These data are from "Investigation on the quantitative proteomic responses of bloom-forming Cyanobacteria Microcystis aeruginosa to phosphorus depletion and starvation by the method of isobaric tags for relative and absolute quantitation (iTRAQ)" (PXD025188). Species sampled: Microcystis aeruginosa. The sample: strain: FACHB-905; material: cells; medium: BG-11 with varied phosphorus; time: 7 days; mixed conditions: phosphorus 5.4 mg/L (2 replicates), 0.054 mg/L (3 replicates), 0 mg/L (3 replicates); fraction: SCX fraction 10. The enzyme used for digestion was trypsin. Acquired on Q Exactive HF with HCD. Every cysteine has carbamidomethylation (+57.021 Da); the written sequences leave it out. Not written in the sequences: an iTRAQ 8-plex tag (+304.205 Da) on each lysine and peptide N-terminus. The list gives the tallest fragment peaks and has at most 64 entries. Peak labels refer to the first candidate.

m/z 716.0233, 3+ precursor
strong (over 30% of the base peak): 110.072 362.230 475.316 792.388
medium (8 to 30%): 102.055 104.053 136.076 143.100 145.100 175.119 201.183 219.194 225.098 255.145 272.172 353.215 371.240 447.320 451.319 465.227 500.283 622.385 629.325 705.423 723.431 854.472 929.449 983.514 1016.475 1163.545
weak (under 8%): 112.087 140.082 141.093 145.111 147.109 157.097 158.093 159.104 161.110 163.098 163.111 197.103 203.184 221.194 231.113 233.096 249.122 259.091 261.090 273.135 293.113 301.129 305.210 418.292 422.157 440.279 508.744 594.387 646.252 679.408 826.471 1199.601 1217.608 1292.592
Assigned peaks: 102.055 (imm(E)); 104.053 (imm(M)); 110.072 (imm(H)); 112.087 (imm(R-NH3)); 136.076 (imm(Y)); 158.093 (y1-NH3); 175.119 (y1); 197.103 (internal SH-CO); 225.098 (internal SH); 231.113 (internal FT-H2O); 233.096 (internal TM); 249.122 (internal FT); 255.145 (y2-NH3); 259.091 (internal EE); 261.090 (internal ME); 272.172 (y2); 273.135 (internal HY-CO); 293.113 (internal YE); 301.129 (internal HY); 305.210 (cleaved tag); 362.230 (b1); 371.240 (y3); 422.157 (internal YEE); 447.320 (a2); 465.227 (y7++); 475.316 (b2); 500.283 (y4); 508.744 (y8++); 594.387 (a3); 622.385 (b3); 629.325 (y5); 705.423 (b4-H2O); 723.431 (b4); 792.388 (y6); 854.472 (b5); 929.449 (y7); 983.514 (b6); 1016.475 (y8); 1163.545 (y9); 1199.601 (b8-H2O); 1217.608 (b8); 1292.592 (y10)
Leading candidate: GIFTMEFSHYEEVPR
Est. probability: 99%
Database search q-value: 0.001
Protein: Elongation factor G (fus, B0JSE1)
Taxon: Microcystis aeruginosa
Measured neutral mass: 2145.048 Da
Order taken from the database: none